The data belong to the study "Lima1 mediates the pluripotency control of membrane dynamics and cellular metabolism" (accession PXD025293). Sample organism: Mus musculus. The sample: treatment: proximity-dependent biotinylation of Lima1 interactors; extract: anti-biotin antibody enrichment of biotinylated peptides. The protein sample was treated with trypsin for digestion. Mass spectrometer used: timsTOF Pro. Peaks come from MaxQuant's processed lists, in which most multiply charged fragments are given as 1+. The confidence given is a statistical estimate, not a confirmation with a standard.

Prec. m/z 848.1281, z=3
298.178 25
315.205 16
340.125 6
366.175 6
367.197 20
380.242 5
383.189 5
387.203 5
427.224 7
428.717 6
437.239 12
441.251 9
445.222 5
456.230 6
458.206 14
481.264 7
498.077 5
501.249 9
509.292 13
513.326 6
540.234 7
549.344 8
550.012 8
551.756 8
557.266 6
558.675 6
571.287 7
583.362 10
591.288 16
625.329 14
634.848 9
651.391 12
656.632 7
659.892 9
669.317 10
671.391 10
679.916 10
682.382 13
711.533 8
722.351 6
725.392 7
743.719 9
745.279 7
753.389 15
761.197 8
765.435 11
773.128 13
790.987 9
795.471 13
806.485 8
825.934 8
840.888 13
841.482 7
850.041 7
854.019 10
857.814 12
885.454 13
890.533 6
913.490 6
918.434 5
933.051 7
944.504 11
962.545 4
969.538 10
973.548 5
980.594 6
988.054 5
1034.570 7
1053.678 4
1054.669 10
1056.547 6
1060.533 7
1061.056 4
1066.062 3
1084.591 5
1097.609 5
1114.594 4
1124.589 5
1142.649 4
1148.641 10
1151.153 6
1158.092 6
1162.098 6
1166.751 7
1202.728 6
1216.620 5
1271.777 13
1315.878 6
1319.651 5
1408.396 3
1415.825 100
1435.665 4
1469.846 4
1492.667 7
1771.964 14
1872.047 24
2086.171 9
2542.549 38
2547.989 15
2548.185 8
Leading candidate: [Acetyl]-AALC[Carbamidomethyl]LTVNAGNPPLEALLAVEHVK
Probability correct: 0.90
Mods: acetylation on the N-terminus and carbamidomethylation on C4; Formula: C113H188N30O34S; Monoisotopic mass: 2541.3625 Da; Precursor error: -0.0 ppm; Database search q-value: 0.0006; Taxon: Mus musculus
Fragment assignments:
682.382 y6
795.471 y7
659.892 y12++
1415.825 y13
765.435 y14++
1771.964 y17
298.178 b3
458.206 b4
571.287 b5
885.454 b8
890.533 y8-H2O
1034.570 y20-NH3++
1114.594 y21-NH3++
753.389 b7-H2O
366.175 int. VEH
387.203 int. LC[Carbamidomethyl]L
437.239 int. PPLE